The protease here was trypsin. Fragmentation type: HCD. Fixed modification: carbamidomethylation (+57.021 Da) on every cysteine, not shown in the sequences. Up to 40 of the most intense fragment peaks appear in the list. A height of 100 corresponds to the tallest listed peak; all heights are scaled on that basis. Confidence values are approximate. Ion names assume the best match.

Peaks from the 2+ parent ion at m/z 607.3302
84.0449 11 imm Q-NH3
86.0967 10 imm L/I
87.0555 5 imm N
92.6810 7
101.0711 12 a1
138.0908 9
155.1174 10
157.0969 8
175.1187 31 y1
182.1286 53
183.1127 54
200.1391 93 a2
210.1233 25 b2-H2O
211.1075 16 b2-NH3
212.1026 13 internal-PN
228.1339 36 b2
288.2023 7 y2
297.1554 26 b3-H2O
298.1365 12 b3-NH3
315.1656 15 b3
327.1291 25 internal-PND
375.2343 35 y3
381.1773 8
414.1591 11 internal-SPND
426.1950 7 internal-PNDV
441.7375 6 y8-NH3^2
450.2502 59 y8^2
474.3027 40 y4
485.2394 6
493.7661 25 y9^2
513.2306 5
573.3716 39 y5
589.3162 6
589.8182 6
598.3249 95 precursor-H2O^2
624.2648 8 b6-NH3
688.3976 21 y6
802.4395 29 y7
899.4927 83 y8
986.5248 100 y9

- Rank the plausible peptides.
  QVSPNDVVSIR, probability 99%

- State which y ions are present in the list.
  y1, y2, y3, y4, y5, y6, y7, y8 and y9.